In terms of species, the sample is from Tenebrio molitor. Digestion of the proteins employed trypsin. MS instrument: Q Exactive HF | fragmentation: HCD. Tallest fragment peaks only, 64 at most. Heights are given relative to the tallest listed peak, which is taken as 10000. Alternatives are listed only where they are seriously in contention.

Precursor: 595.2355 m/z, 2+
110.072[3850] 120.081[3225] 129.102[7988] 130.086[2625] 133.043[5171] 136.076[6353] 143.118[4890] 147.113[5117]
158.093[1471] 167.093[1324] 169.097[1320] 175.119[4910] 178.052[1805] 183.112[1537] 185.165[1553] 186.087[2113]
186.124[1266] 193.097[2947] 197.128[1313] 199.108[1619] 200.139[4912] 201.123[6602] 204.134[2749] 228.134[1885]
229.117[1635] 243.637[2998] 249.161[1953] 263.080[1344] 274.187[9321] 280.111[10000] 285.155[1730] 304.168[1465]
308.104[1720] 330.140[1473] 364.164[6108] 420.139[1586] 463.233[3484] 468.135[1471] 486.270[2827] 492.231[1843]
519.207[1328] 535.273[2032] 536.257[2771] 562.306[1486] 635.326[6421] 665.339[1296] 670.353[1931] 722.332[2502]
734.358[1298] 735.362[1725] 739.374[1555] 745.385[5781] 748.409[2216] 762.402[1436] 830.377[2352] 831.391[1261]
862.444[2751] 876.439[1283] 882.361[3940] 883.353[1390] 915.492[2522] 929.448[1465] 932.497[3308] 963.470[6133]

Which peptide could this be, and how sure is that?
C(+57.02)FC(+57.02)C(+57.02)VVC(+57.02)GK
Est. probability: 0.99

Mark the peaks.
- 120.081: imm. F
- 129.102: y1-H2O
- 130.086: y1-NH3
- 133.043: a1
- 147.113: y1
- 186.124: y2-H2O
- 204.134: y2
- 280.111: a2
- 308.104: b2
- 364.164: y3
- 420.139: internal C(+57.02)C(+57.02)V
- 463.233: y4
- 468.135: b3
- 519.207: internal C(+57.02)C(+57.02)VV
- 562.306: y5
- 722.332: y6
- 882.361: y7

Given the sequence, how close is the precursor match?
The error is +1.4 ppm, given a calculated m/z of 595.2347.

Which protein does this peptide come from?
LIM zinc-binding domain-containing protein (GEV33_013666, A0A8J6H763), residues 413 to 421.

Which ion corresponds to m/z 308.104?
The ion b2 accounts for m/z 308.104: the first 2 residues (CF), charge 1+.

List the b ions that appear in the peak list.
b2 and b3.